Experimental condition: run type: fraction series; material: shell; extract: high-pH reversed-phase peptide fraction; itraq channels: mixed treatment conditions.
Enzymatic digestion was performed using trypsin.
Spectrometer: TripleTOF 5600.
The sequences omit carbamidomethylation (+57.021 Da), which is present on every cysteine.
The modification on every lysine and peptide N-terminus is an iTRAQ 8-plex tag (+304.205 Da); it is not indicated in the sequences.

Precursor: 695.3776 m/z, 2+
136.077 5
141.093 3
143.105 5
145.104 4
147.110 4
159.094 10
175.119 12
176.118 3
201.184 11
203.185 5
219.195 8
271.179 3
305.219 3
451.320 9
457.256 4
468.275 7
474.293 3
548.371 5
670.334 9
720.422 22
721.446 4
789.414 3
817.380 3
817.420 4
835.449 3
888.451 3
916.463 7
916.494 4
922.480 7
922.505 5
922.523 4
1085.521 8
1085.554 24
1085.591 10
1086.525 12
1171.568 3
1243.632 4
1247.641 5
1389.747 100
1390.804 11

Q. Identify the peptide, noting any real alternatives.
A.
1. YSDFVWLR (very high, 99%)

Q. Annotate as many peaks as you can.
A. 1389.747 prec, 720.422 y5, 175.119 y1, 159.094 imm W, 670.334 b3, 916.463 b5, 922.480 y7, 468.275 b1, 136.077 imm Y, 457.256 y3-NH3, 271.179 y2-NH3, 835.449 y6

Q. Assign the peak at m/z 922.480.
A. m/z 922.480 = y7; the last 7 residues (SDFVWLR), charge 1+.

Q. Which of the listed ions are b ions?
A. b1, b3 and b5.